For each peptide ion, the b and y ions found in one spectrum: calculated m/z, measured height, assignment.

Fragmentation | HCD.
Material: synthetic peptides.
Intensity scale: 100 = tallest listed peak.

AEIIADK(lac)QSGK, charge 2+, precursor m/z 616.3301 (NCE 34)
(147.113,77) y1
(201.087,100) b2
(204.134,10) y2
(291.166,13) y3
(314.171,34) b3
(419.225,11) y4
(459.748,7) y8 2+
(471.251,6) b8 2+
(619.341,23) y5
(734.368,23) y6
(805.405,78) y7
(918.489,49) y8
(1031.573,26) y9
(1085.547,9) b10

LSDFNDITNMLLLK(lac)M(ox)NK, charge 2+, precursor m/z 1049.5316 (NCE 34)
(147.113,33) y1
(201.123,98) b2
(261.156,100) y2
(316.150,80) b3
(408.191,74) y3
(608.307,69) y4
(692.289,33) b6
(721.391,71) y5
(1293.691,31) y10

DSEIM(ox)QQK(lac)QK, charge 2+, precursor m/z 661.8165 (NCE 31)
(147.113,45) y1
(203.066,41) b2
(275.171,27) y2
(332.109,86) b3
(366.206,3) y5 2+
(439.724,18) y6 2+
(445.193,22) b4
(475.287,59) y3
(496.266,16) y7 2+
(524.734,1) b8 2+
(560.787,1) y8 2+
(592.228,10) b5
(603.346,33) y4
(604.303,22) y9 2+
(720.287,2) b6
(731.405,66) y5
(848.345,3) b7
(878.440,100) y6
(991.524,36) y7
(1048.462,3) b8
(1120.567,7) y8
(1176.520,1) b9

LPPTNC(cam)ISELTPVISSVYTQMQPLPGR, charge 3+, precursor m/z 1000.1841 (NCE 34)
(175.119,22) y1
(211.144,8) b2
(232.140,4) y2
(329.193,97) y3
(409.245,1) b4
(442.277,5) y4
(523.287,3) b5
(539.330,100) y5
(667.389,24) y6
(683.318,14) b6
(796.402,14) b7
(798.429,35) y7
(883.434,5) b8
(926.488,24) y8
(1012.477,33) b9
(1027.535,43) y9
(1125.561,25) b10
(1190.599,75) y10
(1226.609,55) b11
(1289.667,15) y11
(1323.661,3) b12
(1376.699,19) y12
(1422.730,23) b13
(1463.731,29) y13
(1535.814,4) b14
(1576.815,10) y14
(1772.936,4) y16

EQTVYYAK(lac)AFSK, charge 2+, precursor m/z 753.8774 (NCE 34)
(147.113,16) y1
(234.145,21) y2
(258.108,31) b2
(359.156,17) b3
(381.213,24) y3
(452.250,44) y4
(652.366,27) y5
(723.404,51) y6
(886.467,64) y7
(1049.530,100) y8
(1148.599,27) y9
(1249.646,32) y10

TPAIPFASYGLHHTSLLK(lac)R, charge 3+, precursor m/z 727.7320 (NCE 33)
(175.119,10) y1
(199.108,22) b2
(270.145,81) b3
(375.235,3) y2
(383.229,17) b4
(463.775,3) y7 2+
(488.319,2) y3
(532.304,2) y8 2+
(588.846,2) y9 2+
(601.403,2) y4
(617.357,2) y10 2+
(688.435,7) y5
(698.888,4) y11 2+
(742.404,8) y12 2+
(777.923,15) y13 2+
(789.483,15) y6
(851.457,12) y14 2+
(899.984,100) y15 2+
(926.542,24) y7
(956.526,4) y16 2+
(992.044,3) y17 2+
(1063.601,20) y8
(1176.685,3) y9
(1233.706,11) y10
(1396.770,5) y11
(1483.802,3) y12
(1554.839,4) y13